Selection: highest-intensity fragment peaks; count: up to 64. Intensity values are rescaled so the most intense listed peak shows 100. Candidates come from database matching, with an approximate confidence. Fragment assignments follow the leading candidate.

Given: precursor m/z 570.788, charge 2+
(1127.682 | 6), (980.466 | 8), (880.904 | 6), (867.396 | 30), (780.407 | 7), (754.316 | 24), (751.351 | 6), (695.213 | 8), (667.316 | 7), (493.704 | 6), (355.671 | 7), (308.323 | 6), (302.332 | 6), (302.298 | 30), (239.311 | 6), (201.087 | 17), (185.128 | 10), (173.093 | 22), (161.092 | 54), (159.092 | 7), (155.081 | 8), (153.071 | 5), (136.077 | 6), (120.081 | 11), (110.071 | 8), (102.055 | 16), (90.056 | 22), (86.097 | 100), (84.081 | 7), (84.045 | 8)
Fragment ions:
86.097 Imm-L/I
161.092 y(2)
867.396 b(7)
754.316 b(6)
173.093 a(2)
90.056 y(1)
201.087 b(2)
102.055 Imm-E
185.128 internal-LA
110.071 Imm-H
84.045 Imm-E-H2O
159.092 Imm-W
Likeliest peptide: AEWTHELLAA
Certainty: confident, 99%
Explained intensity: 69%; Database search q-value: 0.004; Observed mass: 1139.561 Da; Residues whose order the peaks leave open: A1-E2, W3-E6

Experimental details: Organisms in this study: Hordeum vulgare and Rhizopus arrhizus. The sample: treatment: solid-state fermentation with Rhizopus oryzae; material: brewer's spent grain. Protein cleavage by trypsin. Fragmentation: HCD; instrument: Q Exactive HF.